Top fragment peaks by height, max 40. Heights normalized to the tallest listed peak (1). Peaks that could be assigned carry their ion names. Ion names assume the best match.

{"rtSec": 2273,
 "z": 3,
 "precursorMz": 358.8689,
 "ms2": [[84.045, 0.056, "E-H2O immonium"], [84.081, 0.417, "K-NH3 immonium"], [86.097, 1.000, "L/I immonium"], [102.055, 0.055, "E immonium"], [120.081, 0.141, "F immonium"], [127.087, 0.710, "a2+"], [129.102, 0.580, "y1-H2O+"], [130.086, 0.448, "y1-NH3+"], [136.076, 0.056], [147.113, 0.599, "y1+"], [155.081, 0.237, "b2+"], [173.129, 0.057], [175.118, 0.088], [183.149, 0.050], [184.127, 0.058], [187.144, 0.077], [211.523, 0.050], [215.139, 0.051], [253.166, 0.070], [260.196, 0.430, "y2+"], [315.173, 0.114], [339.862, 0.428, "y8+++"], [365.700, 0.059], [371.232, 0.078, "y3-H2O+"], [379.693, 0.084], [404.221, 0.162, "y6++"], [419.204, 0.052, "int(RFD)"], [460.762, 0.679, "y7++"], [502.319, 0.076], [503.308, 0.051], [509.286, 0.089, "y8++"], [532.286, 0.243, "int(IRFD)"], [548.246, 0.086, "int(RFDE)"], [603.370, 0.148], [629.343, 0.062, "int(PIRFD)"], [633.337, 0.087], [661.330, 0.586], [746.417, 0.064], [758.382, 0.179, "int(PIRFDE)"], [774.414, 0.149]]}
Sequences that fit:
* GPIRFDEIK (0.99)
Formula: C49H79N13O14; Calculated mass: 1073.5869 Da; Precursor mass error: -1.9 ppm; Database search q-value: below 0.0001; Measured neutral mass: 1073.585 Da; Order taken from the database: R4-E7

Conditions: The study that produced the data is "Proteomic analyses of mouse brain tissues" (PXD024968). Sample origin: Mus musculus. The study examines brain proteome changes in a creatine transporter (Slc6a8) knockout mouse model of creatine transporter deficiency and the effect of intranasal dodecyl creatine ester treatment. Label-free proteomics was done on cortex, hippocampus, cerebellum, brain stem and muscle from wild-type, vehicle-treated knockout and treated knockout mice (8 per group). This run set holds vehicle-treated knockout and wild-type mice. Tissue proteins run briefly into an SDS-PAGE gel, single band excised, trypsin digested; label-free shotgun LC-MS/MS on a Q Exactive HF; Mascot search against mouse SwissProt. Proteins were cut into peptides with trypsin. The measurements used Q Exactive HF as the mass spectrometer and HCD for fragmentation.